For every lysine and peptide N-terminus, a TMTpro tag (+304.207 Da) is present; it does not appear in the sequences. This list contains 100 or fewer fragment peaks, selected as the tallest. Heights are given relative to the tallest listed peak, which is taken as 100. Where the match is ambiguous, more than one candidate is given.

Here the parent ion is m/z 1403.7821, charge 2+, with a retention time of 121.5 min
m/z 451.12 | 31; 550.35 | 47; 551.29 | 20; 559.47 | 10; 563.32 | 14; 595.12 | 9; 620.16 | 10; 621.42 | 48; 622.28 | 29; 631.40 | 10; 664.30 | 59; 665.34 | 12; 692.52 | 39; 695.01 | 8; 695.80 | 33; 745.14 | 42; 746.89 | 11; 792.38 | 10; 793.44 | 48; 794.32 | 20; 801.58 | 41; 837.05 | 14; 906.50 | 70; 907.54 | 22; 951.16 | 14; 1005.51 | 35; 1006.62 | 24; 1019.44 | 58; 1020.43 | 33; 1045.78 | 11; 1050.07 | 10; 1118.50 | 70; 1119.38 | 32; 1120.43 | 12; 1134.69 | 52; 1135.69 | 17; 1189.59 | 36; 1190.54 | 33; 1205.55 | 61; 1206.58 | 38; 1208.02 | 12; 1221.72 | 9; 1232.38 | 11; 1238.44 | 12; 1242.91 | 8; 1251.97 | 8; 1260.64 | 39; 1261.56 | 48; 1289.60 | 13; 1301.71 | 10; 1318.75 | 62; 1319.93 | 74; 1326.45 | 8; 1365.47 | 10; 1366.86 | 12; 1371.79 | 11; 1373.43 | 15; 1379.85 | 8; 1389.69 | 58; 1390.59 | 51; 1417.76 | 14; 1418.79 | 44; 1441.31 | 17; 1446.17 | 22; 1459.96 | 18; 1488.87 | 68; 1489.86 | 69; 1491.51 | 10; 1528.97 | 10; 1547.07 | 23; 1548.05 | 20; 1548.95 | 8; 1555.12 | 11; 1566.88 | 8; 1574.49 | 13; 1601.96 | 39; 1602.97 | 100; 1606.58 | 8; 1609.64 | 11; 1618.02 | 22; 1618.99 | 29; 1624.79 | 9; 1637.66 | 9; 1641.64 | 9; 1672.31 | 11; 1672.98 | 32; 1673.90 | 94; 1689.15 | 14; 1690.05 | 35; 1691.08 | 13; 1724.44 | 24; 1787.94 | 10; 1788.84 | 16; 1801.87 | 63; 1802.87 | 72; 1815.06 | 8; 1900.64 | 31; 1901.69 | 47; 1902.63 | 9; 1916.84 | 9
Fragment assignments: y(2) (550.35) | y(3) (621.42) | y(4) (692.52) | y(5) (793.44) | y(6) (906.50) | y(7) (1005.51) | y(8) (1134.69) | y(10) (1318.75) | y(11) (1417.76) | y(13) (1618.02) | y(15) (1787.94) | b(2) (563.32) | b(3) (664.30) | b(6) (1019.44) | b(7) (1118.50) | b(8) (1189.59) | b(9) (1260.64) | b(10) (1389.69) | b(14) (1801.87) | y(2) isotope (551.29) | b(3) isotope (665.34) | y(5) isotope (794.32) | y(6) isotope (907.54) | y(7) isotope (1006.62) | b(6) isotope (1020.43) | b(7) isotope (1119.38) | y(8) isotope (1135.69) | b(8) isotope (1190.54) | b(10) isotope (1390.59) | b(14) isotope (1802.87)
Proposed peptide: EETPEEVAAEVLAEVITAAVK (very strong, 99%)
Elemental formula: C112[13C]14H210N24[15N]4O42; Monoisotopic mass: 2805.5509 Da; Precursor mass error: -0.4 ppm; Cleavages seen: 15 of 20; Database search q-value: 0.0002; Source protein: A-kinase anchor protein 8 (Akap8, Q9DBR0); Location: 563-583; Taxon: Mus musculus; Observed mass: 2805.550 Da; Residues whose order the peaks leave open: E1-E2, P4-E6, L12-A13, V20-K21

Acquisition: Source species: Mus musculus. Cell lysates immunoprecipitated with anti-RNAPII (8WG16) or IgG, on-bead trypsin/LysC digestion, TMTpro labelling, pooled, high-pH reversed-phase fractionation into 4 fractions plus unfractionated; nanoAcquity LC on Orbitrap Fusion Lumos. Conditions of this sample: strain: E14 embryonic stem cells, DPY30-mAID; material: cells; extract: immunoprecipitate; mixed conditions: vehicle (DMSO) 0 h and auxin 8 h; anti-RNA polymerase II and IgG control pull-downs. The digestion used trypsin. Fragmentation: CID; instrument: Orbitrap Fusion Lumos. Fragment m/z values are accurate only to about 0.5.